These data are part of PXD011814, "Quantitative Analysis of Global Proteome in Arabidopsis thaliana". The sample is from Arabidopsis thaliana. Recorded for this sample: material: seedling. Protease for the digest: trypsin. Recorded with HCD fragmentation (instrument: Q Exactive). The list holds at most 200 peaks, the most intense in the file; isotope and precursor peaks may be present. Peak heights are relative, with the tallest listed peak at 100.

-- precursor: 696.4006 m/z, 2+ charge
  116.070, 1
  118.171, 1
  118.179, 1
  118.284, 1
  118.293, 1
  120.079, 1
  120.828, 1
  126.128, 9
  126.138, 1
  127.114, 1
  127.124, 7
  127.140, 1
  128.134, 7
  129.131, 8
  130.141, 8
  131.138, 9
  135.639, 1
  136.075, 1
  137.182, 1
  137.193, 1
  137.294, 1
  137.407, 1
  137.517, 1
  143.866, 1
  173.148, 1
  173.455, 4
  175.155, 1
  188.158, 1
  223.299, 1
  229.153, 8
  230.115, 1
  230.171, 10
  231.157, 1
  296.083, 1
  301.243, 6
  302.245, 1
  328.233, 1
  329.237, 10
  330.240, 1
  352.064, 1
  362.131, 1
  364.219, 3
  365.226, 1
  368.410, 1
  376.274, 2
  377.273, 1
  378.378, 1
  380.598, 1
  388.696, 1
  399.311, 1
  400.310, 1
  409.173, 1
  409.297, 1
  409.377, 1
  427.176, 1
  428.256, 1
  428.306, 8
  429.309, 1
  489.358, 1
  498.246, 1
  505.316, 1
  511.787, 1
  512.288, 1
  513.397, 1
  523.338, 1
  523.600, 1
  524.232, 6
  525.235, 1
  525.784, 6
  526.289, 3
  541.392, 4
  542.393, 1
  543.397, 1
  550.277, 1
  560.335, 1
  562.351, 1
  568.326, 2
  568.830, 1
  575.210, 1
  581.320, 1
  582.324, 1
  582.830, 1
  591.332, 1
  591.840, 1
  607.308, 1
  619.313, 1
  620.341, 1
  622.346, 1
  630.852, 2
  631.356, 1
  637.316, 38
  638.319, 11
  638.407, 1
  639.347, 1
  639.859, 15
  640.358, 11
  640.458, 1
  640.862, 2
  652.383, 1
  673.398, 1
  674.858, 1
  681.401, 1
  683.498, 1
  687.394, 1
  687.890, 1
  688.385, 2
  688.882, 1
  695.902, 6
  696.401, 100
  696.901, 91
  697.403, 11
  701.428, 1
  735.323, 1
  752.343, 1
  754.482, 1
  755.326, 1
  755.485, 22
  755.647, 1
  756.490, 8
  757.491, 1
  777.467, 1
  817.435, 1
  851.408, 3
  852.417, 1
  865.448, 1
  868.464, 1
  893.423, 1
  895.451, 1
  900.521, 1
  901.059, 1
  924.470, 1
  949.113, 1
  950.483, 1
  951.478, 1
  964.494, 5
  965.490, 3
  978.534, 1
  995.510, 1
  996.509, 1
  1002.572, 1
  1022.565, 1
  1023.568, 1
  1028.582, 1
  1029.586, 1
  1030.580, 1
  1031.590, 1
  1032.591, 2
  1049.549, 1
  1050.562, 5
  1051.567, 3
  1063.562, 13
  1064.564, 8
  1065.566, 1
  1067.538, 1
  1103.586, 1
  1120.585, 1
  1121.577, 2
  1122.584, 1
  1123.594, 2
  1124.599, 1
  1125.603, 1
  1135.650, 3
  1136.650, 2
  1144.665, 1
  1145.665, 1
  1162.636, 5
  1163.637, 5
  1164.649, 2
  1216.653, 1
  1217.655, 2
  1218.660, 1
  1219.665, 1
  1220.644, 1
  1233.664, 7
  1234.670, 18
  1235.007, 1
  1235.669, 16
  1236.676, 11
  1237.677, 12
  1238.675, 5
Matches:
#1 [TMT6plex]-VVIVDSGELPL plus a sodium ion in place of a proton (+21.982 Da), site not determined, fairly confident, 90%
Taxon: Arabidopsis thaliana | Precursor neutral mass: 1390.787 Da
Ion assignments: 126.128: reporter ion, 127.124: reporter ion, 128.134: reporter ion, 129.131: reporter ion, 130.141: reporter ion, 131.138: reporter ion, 229.153: y2, 230.171: cleaved tag, 296.083: internal-SGE[Cation:Na], 301.243: a1, 302.245: a1 iso1, 329.237: b1, 330.240: b1 iso1, 400.310: a2, 428.306: b2, 429.309: b2 iso1, 513.397: a3, 541.392: b3, 542.393: b3 iso1, 543.397: b3 iso2, 637.316: y6, 638.319: y6 iso1, 640.458: b4, 687.394: prec-H2O(2+), 687.890: prec-H2O(2+) iso1, 696.401: prec(2+), 696.901: prec(2+) iso1, 697.403: prec(2+) iso2, 752.343: y7, 755.485: b5, 756.490: b5 iso1, 757.491: b5 iso2, 851.408: y8, 852.417: y8 iso1, 964.494: y9, 965.490: y9 iso1, 1022.565: a8, 1023.568: a8 iso1, 1050.562: b8, 1051.567: b8 iso1, 1063.562: y10, 1064.564: y10 iso1, 1065.566: y10 iso2, 1135.650: a9, 1136.650: a9 iso1, 1163.637: b9, 1164.649: b9 iso1